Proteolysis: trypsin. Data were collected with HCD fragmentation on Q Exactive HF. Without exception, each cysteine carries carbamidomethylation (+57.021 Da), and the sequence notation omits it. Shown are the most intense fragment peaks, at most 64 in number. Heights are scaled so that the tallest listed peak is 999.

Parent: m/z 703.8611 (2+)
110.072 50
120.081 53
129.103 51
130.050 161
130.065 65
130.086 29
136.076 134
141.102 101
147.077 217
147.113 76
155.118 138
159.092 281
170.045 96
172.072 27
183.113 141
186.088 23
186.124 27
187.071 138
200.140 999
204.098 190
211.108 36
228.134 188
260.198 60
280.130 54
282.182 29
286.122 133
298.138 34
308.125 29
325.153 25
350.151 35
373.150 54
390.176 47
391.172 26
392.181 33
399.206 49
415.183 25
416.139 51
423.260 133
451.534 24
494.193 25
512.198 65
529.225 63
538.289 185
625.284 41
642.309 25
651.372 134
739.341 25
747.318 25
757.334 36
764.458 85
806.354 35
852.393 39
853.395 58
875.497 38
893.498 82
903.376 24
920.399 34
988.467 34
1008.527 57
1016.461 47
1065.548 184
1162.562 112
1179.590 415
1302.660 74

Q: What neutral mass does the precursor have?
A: It is 1405.708 Da, since (m/z − 1.00728) × 2 gives that value.

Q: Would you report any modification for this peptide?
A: No.

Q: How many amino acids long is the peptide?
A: Residue count: 12.

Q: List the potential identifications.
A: NINGDELIDYLK (confident, 99%)

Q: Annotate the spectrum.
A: {"a2": 200.140, "y10": 1179.590, "b2": 228.134, "y4": 538.289, "y9": 1065.548, "Imm-Y": 136.076, "y5": 651.372, "y3": 423.260, "y10-NH3": 1162.562, "y6": 764.458, "y7": 893.498, "y1": 147.113, "y2": 260.198, "y8": 1008.527, "internal NGDE": 416.139, "y1-H2O": 129.103, "y7-H2O": 875.497, "b2-NH3": 211.108, "internal IDY": 392.181, "y1-NH3": 130.086, "internal NG": 172.072, "internal GDEL": 415.183, "b3-NH3": 325.153}